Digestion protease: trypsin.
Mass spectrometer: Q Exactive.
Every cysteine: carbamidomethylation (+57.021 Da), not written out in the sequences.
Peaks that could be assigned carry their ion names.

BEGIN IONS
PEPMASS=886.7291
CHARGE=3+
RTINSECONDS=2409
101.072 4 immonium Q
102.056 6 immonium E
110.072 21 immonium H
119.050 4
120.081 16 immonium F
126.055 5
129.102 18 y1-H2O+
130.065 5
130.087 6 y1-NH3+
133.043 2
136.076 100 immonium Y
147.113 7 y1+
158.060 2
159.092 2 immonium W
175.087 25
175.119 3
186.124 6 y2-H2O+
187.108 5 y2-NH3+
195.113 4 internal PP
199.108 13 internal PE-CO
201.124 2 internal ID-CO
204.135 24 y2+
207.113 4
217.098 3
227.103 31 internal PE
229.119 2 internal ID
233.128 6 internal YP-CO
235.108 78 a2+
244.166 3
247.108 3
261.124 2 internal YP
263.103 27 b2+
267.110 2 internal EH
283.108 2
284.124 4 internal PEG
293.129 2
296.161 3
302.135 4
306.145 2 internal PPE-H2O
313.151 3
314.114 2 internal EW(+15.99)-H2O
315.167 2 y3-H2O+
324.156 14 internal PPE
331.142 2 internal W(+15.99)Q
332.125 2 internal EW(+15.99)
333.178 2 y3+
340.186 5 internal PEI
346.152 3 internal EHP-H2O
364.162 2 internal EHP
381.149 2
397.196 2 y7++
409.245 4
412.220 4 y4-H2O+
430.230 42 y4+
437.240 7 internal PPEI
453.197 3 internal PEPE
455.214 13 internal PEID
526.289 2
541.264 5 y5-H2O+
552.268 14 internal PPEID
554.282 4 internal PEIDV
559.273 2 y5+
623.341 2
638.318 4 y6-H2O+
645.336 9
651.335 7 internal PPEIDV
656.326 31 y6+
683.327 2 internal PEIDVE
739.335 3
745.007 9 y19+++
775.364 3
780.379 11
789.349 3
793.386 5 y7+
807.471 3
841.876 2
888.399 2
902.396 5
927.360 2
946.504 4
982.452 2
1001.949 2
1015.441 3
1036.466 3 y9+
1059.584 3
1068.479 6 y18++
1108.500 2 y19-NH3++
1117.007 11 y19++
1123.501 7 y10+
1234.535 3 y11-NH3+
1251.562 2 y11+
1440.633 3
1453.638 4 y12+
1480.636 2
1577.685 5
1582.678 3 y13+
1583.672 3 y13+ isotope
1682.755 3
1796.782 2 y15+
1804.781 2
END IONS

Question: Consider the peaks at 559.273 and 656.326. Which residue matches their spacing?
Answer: The observed gap, 97.053, agrees with the residue mass of proline (P), 97.053.

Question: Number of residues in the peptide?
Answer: 22 amino acid residues.

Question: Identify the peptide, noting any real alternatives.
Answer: DFYPPEIDVEW(+15.99)QSNEHPEPEGK
Assignment confidence: 90%